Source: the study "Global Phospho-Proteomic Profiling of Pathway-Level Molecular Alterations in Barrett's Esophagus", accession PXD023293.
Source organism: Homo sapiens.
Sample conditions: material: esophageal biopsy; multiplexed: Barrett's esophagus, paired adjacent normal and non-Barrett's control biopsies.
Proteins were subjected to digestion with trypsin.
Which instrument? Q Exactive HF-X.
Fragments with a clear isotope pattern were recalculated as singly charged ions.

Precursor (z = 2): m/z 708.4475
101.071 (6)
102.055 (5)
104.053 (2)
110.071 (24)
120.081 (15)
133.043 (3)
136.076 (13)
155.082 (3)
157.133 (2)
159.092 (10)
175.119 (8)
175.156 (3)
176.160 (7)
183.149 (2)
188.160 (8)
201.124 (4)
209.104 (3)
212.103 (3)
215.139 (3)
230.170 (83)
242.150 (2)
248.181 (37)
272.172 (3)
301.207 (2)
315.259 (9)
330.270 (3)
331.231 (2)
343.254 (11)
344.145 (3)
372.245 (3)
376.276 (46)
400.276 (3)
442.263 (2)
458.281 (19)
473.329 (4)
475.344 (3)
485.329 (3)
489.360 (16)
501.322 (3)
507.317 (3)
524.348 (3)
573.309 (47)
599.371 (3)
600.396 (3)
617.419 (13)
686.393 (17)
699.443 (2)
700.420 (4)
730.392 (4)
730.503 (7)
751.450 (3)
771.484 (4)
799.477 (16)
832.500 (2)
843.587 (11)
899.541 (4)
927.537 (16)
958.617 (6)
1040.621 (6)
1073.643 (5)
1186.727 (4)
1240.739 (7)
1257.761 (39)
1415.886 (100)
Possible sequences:
1. [+229.1629]-LDDLLQLK[+229.1629] | high, 99%
Explained intensity: 64%; Bond coverage: 7 of 7; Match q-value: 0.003; Protein match: T-complex protein 1 subunit eta (CCT7, Q99832); Position in protein: 186-193; Species: Homo sapiens; Precursor neutral mass: 1414.880 Da; Stretches of unproven order: none
Assigned peaks: imm. Q at 101.071; cleaved tag at 230.170; a1 at 315.259; b1 at 343.254; internal-DDL at 344.145; y1 at 376.276; b2 at 458.281; y2 at 489.360; b3 at 573.309; y3-NH3 at 600.396; y3 at 617.419; b4 at 686.393; precursor-H2O^2+ at 699.443; y4 at 730.503; a5 at 771.484; b5 at 799.477; y5 at 843.587; a6 at 899.541; b6 at 927.537; y6 at 958.617; b7 at 1040.621; y7 at 1073.643; precursor at 1415.886